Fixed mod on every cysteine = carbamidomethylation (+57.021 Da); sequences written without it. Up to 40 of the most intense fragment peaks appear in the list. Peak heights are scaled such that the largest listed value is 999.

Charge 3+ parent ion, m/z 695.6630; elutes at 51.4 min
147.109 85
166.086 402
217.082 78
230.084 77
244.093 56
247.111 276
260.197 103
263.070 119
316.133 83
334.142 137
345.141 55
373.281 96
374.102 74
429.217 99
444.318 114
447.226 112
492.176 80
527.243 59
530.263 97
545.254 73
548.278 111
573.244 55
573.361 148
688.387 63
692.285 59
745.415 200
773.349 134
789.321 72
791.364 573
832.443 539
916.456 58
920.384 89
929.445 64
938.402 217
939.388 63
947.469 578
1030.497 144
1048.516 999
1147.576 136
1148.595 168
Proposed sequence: VM(ox)SLTQDM(ox)VTDSGDEALLK
ID confidence: near certain
PTMs: oxidation on M2 and oxidation on M8
Formula: C85H145N21O35S2
Mass error: +0.9 ppm
Explained intensity: 81%
Cleavages seen: 15 of 18
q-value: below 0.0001
From protein: MON2 protein (SMACR_03354, A0A8S8ZKV0)
Residues: 1055-1073
Taxon: Sordaria macrospora
Precursor neutral mass: 2083.967 Da
Stretches of unproven order: V1-M2, Q6-D7, L18-K19
What each peak is:
TD internal 217.082
QD internal 244.093
b2 247.111
y2 260.197
DM(ox) internal 263.070
b3-H2O 316.133
b3 334.142
TQD internal 345.141
y3 373.281
b4-H2O 429.217
y4 444.318
b4 447.226
TQDM(ox) internal 492.176
b5-H2O 530.263
b5 548.278
y5 573.361
y6 688.387
y7 745.415
b7-H2O 773.349
b7 791.364
y8 832.443
b8-H2O 920.384
b8 938.402
y9 947.469
y10-H2O 1030.497
y10 1048.516
y11 1147.576

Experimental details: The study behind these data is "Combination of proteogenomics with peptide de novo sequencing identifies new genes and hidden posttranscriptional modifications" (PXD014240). The sample is from Sordaria macrospora. Experimental condition: strain: R19027 (wild type); genotype: wild type; genome: PRJNA391581; material: mycelium; time: 7 days; medium: BMM liquid medium; method: trypsin digestion, pH 8. The proteins had been digested by trypsin.